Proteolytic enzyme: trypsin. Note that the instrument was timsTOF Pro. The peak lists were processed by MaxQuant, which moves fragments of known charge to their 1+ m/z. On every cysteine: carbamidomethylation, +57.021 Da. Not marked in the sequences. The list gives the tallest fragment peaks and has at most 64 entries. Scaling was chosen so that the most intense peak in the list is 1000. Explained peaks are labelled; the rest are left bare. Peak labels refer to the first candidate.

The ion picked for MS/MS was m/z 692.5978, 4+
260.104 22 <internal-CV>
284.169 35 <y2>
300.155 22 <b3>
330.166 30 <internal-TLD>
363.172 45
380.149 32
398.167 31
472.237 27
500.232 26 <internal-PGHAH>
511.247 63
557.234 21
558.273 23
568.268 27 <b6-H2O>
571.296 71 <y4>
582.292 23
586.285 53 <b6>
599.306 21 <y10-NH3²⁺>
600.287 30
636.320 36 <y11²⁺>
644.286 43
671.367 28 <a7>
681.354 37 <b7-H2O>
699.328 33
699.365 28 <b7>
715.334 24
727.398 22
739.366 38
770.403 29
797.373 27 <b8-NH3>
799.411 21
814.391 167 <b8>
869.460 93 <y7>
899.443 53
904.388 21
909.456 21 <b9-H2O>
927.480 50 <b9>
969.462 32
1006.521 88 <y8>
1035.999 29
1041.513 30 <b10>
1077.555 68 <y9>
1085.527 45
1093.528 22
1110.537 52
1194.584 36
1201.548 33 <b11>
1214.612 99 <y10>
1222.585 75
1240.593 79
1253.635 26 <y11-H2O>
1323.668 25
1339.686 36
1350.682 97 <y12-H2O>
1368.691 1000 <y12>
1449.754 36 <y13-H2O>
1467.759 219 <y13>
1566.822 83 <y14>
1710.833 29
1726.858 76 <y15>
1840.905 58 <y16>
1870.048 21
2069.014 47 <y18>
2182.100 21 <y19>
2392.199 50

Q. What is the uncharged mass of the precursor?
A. First m/z − 1.00728, then × 4: 2766.362 Da.

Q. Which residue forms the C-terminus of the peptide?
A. Lysine, written K.

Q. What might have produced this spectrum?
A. VAEGQTLDLNCVVPGHAHAQVTWHK
Confidence in the match: 0.99

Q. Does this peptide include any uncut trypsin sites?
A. There are none.

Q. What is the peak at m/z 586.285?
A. m/z 586.285 is assigned as b6, that is, the first 6 residues (VAEGQT), charge 1+.